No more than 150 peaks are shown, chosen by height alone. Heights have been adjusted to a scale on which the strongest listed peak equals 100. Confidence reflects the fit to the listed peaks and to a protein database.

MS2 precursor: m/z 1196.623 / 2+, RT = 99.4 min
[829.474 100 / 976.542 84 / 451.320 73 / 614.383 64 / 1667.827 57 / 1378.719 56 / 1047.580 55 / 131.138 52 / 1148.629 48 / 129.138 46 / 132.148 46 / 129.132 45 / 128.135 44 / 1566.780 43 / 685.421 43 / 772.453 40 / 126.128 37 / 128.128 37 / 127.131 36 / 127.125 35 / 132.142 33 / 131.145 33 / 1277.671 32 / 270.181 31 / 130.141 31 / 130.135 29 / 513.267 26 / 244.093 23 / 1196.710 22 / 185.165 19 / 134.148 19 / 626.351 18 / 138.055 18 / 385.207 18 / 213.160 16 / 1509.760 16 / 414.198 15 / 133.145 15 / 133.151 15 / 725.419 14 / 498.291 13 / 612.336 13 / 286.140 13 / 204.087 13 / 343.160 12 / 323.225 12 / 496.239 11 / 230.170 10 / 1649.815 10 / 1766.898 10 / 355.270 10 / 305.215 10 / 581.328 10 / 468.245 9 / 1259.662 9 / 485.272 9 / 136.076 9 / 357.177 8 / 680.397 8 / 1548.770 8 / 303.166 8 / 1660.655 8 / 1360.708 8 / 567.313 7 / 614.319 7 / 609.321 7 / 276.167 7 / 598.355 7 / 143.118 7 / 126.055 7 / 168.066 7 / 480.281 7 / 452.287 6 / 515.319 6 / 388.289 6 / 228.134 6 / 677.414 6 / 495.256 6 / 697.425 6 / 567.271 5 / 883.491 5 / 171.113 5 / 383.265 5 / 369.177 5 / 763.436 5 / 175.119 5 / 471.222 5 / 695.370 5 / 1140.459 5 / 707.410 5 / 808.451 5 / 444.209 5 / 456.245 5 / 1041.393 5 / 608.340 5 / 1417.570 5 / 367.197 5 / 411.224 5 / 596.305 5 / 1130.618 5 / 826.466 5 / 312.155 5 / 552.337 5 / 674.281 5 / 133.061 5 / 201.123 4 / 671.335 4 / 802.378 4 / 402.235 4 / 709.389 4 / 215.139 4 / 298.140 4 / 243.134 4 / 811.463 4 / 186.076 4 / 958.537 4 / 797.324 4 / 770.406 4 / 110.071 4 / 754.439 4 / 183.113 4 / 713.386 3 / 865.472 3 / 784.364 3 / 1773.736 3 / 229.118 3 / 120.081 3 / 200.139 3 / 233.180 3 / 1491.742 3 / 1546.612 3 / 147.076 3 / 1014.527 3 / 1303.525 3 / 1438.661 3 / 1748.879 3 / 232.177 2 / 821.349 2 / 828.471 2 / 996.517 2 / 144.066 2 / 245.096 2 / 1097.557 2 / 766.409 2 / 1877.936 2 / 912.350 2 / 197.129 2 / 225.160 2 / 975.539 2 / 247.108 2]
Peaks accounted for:
imm. F: 120.081
reporter: 126.128
reporter: 127.125
reporter: 127.131
reporter: 128.128
reporter: 128.135
reporter: 129.132
reporter: 129.138
reporter: 130.135
reporter: 130.141
reporter: 131.138
reporter: 131.145
reporter: 132.142
reporter: 132.148
reporter: 133.145
reporter: 133.151
reporter: 134.148
imm. Y: 136.076
GL-CO internal: 143.118
GL internal: 171.113
VT-H2O internal: 183.113
a2: 185.165
QV-CO internal: 200.139
VT internal: 201.123
b2: 213.160
QV internal: 228.134
LD internal: 229.118
DQ internal: 244.093
DQ internal M+1: 245.096
b3: 270.181
GLD internal: 286.140
intact tag: 305.215
DQV internal: 343.160
a4: 355.270
LDQ internal: 357.177
b4: 383.265
VGLD internal: 385.207
GLDQ internal: 414.198
DQVT internal: 444.209
y1: 451.320
LDQV internal: 456.245
b5-H2O: 480.281
b5: 498.291
a6: 598.355
b6-H2O: 608.340
b6-NH3: 609.321
y2: 614.383
b6: 626.351
y3: 685.421
a7: 697.425
b7-H2O: 707.410
b7: 725.419
y4-H2O: 754.439
y4: 772.453
b8-H2O: 808.451
y5-H2O: 811.463
b8: 826.466
y5: 829.474
b9-H2O: 865.472
b9: 883.491
y6-H2O: 958.537
y6: 976.542
b10-H2O: 996.517
b10: 1014.527
y7: 1047.580
b11-H2O: 1097.557
y8-H2O: 1130.618
y8: 1148.629
y9-H2O: 1259.662
y9: 1277.671
y10-H2O: 1360.708
y10: 1378.719
y11-H2O: 1491.742
y11: 1509.760
y12-H2O: 1548.770
y12: 1566.780
y13-H2O: 1649.815
y13: 1667.827
y14-H2O: 1748.879
y14: 1766.898
y15-NH3: 1877.936
Candidates:
1. IVGLDQVTGMTETAFGSAYK(tmtpro) [near certain, 99%]
Molecular formula: C100[13C]7H171N23[15N]2O34S
Calculated monoisotopic mass: 2391.2317 Da
Cleavages seen: 18 of 19
From protein: Myosin-10 (Myh10, Q9JLT0)
Species: Rattus norvegicus
Measured neutral mass: 2391.231 Da
Stretches of unproven order: I1-V2

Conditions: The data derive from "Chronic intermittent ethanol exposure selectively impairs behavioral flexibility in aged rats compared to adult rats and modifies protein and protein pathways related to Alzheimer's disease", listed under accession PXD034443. This sample is of Rattus norvegicus origin. Experimental condition: material: hippocampus; time: young adult (8 weeks old at start); tmt mix: ethanol gavage and water gavage rats; fraction: 5. For digestion, trypsin was used. The peptides were measured on Q Exactive HF.